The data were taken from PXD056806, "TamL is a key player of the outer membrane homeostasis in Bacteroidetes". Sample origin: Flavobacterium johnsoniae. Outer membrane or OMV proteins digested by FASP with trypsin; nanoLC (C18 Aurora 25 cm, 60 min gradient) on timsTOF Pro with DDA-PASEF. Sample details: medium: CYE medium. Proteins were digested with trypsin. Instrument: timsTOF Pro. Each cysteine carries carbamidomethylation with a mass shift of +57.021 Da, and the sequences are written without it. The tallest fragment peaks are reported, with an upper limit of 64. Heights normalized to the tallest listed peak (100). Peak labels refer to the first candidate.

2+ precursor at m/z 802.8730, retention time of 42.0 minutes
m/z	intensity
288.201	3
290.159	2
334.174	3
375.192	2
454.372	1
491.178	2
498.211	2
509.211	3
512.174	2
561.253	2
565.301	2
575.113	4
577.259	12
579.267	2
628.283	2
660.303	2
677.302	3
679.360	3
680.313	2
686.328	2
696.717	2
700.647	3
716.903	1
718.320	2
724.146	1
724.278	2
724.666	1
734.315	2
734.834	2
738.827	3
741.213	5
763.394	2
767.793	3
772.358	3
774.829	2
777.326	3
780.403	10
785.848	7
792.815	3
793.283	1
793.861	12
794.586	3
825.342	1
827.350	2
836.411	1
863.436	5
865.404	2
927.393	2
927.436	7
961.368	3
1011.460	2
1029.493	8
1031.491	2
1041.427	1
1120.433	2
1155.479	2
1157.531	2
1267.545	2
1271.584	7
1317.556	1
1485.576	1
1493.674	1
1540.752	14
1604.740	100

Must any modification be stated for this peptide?
Yes, record oxidation on M7.

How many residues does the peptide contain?
A total of 13 residues.

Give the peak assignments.
288.20 y2 +LR; 565.30 y4 +NY; 679.36 y5 +N; 780.40 y6 +T; 927.44 y7 +M[+15.9949]; 1157.53 y9 +ET; 579.27 y9(2+); 1271.58 y10 +N; 334.17 b3 +LGY; 577.26 b5 +NE; 825.34 b7 +TM[+15.9949]; 1317.56 b11; 863.44 y7-CH4SO; 1011.46 y8-NH3; 660.30 b6-H2O; 793.86 precursor-H2O(2+); 1604.74 precursor

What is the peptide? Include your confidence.
LGYNETM[+15.9949]TNNYLR - 0.99

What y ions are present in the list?
y2, y4, y5, y6, y7, y9 and y10.

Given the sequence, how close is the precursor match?
With a calculated m/z of 802.8723, the error comes to +0.9 ppm.

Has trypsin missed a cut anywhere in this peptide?
No missed cleavages.

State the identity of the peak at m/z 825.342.
What appears at m/z 825.342 is b7, namely the first 7 residues (LGYNETM), charge 1+.